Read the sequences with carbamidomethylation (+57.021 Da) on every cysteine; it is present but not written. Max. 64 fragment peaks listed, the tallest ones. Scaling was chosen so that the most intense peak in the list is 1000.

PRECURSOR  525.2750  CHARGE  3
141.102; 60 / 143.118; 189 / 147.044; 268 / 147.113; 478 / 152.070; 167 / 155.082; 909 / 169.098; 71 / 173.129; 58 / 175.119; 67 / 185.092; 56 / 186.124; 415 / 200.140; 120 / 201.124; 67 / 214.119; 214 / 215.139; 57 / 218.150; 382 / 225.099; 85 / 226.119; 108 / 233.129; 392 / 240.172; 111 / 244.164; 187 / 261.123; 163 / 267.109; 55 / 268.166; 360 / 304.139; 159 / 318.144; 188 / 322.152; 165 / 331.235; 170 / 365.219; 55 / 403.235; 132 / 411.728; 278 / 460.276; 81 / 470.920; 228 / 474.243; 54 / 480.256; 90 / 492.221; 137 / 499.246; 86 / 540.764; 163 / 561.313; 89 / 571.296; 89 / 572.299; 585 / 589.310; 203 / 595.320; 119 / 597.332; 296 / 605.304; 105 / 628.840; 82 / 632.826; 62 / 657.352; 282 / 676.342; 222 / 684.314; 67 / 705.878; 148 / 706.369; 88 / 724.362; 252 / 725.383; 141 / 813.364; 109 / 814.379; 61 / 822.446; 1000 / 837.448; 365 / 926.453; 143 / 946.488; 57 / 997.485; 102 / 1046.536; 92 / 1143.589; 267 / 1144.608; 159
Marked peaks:
y1 +K 147.113
y2 +A 218.150
y3 +L 331.235
y4 +E 460.276
y5 +H 597.332
y7 +PQ 822.446
y7^2 411.728
y8^2 +H 480.256
y9 +S 1046.536
y10 +P 1143.589
y10^2 572.299
y11^2 +L 628.840
y12^2 +G 657.352
y13^2 +P 705.878
y13^3 470.920
b2 +YP 261.123
b3 +G 318.144
y2-H2O 200.140
y2-NH3 201.124
a2 233.129
int. PG 155.082
int. PS 185.092
int. SH 225.099
int. PQ 226.119
int. HE 267.109
int. PGL 268.166
int. PSH-H2O 304.139
int. PSH 322.152
int. PGLP 365.219
int. PQHE 492.221
int. PGLPSH 589.310
int. PQHEL 605.304
int. PQHELA 676.342
Possible peptides:
1. YPGLPSHPQHELAK (0.99)
Chemical formula: C72H108N20O20 | Matched intensity: 66% | Bonds covered: 12 of 13 | From protein: Cystathionine gamma-lyase (Cth, P18757) | Residues: 290-303 | Protein's organism: Rattus norvegicus | Peptide ends: one end was not made by the enzyme | Order not fixed by the main ion series: P8-Q9

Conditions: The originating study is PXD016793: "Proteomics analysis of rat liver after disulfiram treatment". The biological material was derived from Rattus norvegicus. The peptides come from proteins digested with trypsin. Run on Q Exactive, fragmented with HCD.